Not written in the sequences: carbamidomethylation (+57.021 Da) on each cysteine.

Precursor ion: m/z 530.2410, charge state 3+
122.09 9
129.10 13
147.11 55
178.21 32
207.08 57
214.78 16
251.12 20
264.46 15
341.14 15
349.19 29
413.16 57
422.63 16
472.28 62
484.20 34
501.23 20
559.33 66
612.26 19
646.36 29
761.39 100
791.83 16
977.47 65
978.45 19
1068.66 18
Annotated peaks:
y1-H2O 129.10
y1 147.11
b3++ 207.08
b6-H2O++ 341.14
y3 349.19
b3 413.16
b4 484.20
y5 559.33
b5 612.26
y6 646.36
y7 761.39
y9 977.47
Proposed peptides:
- HQM(ox)AQSEDSPIAMK (prob. 0.99)
Formula: C64H105N19O24S2
Error: -0.6 ppm
Share of listed intensity explained: 69%
Cleavages seen: 8 of 13
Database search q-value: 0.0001
Residues the ladder does not order: H1-M3, S6-E7, P10-I11, A12-M13

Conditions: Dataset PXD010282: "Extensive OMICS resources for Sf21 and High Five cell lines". The study covers Spodoptera frugiperda and Trichoplusia ni. Experimental condition: strain: High Five; material: cells; extract: tryptic peptides, high pH reversed-phase prefractionated; method: MaxQuant Andromeda peak list, HCD FTMS. The peptides come from proteins digested with trypsin. Fragment m/z values are singly charged equivalents where a charge could be assigned, and as recorded otherwise.